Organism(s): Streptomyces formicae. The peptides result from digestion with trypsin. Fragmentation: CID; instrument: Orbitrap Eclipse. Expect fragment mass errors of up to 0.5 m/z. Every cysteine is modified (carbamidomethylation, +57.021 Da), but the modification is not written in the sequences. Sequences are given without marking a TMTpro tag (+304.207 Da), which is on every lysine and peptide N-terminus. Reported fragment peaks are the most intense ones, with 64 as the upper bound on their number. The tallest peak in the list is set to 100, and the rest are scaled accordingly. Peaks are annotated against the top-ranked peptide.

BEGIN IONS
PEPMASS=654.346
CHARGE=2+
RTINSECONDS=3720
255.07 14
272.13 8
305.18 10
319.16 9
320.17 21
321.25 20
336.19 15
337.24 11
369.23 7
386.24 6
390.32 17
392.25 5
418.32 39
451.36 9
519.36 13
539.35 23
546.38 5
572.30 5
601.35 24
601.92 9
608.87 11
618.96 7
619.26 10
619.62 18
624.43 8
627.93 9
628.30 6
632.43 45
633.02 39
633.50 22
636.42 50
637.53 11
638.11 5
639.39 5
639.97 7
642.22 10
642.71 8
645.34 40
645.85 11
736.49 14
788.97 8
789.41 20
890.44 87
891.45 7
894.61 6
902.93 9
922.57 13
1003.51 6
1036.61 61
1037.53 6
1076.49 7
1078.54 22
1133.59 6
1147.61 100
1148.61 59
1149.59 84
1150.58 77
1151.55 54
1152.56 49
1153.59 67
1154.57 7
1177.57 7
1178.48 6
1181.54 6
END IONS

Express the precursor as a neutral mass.
From (m/z − 1.00728) × 2 we get 1306.677 Da.

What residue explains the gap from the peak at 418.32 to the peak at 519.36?
Difference 101.04, in line with threonine (T) (residue mass 101.05).

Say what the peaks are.
272.13: y2, 386.24: y3, 572.30: y4, 789.41: y6, 890.44: y7, 418.32: b1, 519.36: b2, 736.49: b4, 922.57: b5, 1036.61: b6, 1133.59: b7, 369.23: y3-NH3, 390.32: a1, 894.61: a5, 645.34: precursor-H2O^2, 891.45: y7 13C, 1037.53: b6 13C

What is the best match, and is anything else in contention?
ITGCWNPR
Match confidence: 99%
Could also be: none in contention

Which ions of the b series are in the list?
b1, b2, b4, b5, b6 and b7.

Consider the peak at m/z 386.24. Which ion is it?
The annotation at m/z 386.24 is y3, which stands for the last 3 residues (NPR), charge 1+.

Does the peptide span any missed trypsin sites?
None present.